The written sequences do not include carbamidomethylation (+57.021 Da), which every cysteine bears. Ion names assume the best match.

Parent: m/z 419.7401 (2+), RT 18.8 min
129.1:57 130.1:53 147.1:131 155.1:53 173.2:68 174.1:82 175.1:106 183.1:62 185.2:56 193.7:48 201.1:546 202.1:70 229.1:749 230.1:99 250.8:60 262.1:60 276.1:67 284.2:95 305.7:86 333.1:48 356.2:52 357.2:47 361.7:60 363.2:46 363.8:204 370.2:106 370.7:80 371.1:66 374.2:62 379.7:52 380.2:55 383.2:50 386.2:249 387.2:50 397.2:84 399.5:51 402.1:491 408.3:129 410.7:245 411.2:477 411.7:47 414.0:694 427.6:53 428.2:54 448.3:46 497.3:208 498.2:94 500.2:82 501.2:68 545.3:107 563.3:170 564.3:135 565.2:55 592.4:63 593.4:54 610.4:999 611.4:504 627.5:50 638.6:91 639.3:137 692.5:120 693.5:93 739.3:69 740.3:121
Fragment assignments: 147.1 y1+ +K | 284.2 y2+ +H | 383.2 y3+ +V | 497.3 y4+ +N | 610.4 y5+ +I | 305.7 y5++ | 370.2 y6++ +E | 229.1 b2+ +VE | 692.5 b6+ | 592.4 y5-H2O+ | 201.1 a2+ | 411.2 p-H2O++ | 498.2 y4+ 13C | 611.4 y5+ 13C
Leading candidate: VEINVHK (near certain)
Mass error: -6.2 ppm | Explained intensity: 45% | Bonds covered: 6 of 6 | From protein: Transmembrane 9 superfamily member (AB1Y20_015891, A0AB34K1I3) | Residues: 41-47 | Taxon: Prymnesium parvum | Order not fixed by the main ion series: none

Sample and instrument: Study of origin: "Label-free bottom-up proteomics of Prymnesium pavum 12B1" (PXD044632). Organism(s): Prymnesium parvum. The sample: strain: 12B1; material: lyophilized cell pellet; extract: tryptic peptides (urea/SDS lysate). The enzyme used for digestion was trypsin. These are CID spectra acquired on Orbitrap Fusion. The fragment scans are low resolution (about ±0.5 m/z).